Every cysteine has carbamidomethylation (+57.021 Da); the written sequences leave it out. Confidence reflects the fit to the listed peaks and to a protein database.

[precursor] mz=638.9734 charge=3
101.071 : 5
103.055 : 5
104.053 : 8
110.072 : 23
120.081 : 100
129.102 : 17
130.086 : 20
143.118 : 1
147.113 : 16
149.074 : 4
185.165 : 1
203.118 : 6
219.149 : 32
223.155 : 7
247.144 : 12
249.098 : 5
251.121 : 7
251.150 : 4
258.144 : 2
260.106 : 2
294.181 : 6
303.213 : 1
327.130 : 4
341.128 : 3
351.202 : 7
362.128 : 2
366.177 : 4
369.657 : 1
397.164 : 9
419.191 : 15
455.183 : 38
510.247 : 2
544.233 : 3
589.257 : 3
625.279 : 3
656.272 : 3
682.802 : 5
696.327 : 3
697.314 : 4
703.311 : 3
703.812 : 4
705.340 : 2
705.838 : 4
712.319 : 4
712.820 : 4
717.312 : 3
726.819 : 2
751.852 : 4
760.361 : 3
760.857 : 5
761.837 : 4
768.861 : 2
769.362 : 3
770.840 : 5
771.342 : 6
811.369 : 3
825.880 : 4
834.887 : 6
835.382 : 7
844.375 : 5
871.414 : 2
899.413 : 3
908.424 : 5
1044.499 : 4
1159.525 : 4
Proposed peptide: VFMQHIDVLENSLGFK, carrying a calcium ion in place of two protons (+37.947 Da) at an undetermined site (high)
Identified fragments: 147.113: y1, 294.181: y2, 351.202: y3, 1044.499: y9, 1159.525: y10, 705.340: y12++, 769.362: y13++, 834.887: y14++, 908.424: y15++, 247.144: b2, 871.414: b7, 682.802: b11++, 811.369: b14++, 129.102: y1-H2O, 130.086: y1-NH3, 760.361: y13-H2O++, 760.857: y13-NH3++, 825.880: y14-H2O++, 899.413: y15-H2O++, 717.312: b12-H2O++, 219.149: a2, 223.155: internal HI-CO, 251.150: internal HI, 258.144: internal SLG, 260.106: internal MQ, 366.177: internal HID, 397.164: internal MQH, 510.247: internal MQHI, 544.233: internal FMQH, 101.071: Q immonium, 104.053: M immonium, 110.072: H immonium, 120.081: F immonium, 705.838: y12++ isotope, 835.382: y14++ isotope

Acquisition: The material is from Rattus norvegicus. Experimental condition: method: nanoLC-MS/MS, data-dependent acquisition, label-free. Proteolysis: trypsin.